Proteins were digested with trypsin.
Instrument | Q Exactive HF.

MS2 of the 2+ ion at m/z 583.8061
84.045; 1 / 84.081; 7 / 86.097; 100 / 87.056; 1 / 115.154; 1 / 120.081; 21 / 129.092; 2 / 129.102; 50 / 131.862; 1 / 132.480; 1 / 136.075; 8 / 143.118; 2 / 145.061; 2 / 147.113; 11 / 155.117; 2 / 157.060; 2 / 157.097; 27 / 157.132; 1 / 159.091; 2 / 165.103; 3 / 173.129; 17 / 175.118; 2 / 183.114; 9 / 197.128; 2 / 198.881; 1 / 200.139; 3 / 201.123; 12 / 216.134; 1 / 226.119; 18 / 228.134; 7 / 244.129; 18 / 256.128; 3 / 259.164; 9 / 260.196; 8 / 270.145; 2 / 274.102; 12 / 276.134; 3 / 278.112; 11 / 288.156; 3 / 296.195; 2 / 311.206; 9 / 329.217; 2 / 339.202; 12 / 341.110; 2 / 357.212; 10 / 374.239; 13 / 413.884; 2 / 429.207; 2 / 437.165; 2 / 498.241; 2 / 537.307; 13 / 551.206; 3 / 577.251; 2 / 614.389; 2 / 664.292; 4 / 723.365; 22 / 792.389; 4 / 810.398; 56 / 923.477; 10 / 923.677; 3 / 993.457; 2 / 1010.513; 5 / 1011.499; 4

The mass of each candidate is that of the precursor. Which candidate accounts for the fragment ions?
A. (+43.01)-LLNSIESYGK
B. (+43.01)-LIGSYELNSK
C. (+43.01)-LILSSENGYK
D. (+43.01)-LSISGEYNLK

Answer: D ((+43.01)-LSISGEYNLK). The b and y ion matches total 3 for A, 3 for B, 3 for C and 11 for D.

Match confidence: very likely
Matched peaks: y1 (147.11), y2 (260.20), y3 (374.24), y4 (537.31), y6 (723.37), y7 (810.40), y8 (923.48), y9 (1010.51), b1 (157.10), b2 (244.13), b3 (357.21), y7-18 (792.39), b2-18 (226.12), b3-18 (339.20), a1 (129.10), a2 (216.13), a3 (329.22), int(SG) (145.06), int(SI-28) (173.13), int(SI-18) (183.11), int(NL-28) (200.14), int(SI) (201.12), int(NL) (228.13), int(SIS-18) (270.15), int(SGE) (274.10), int(YN) (278.11), int(SIS) (288.16), int(SGEY) (437.17), immonium E-18 (84.05), immonium K-17 (84.08), immonium L/I (86.10), immonium N (87.06), immonium Y (136.08)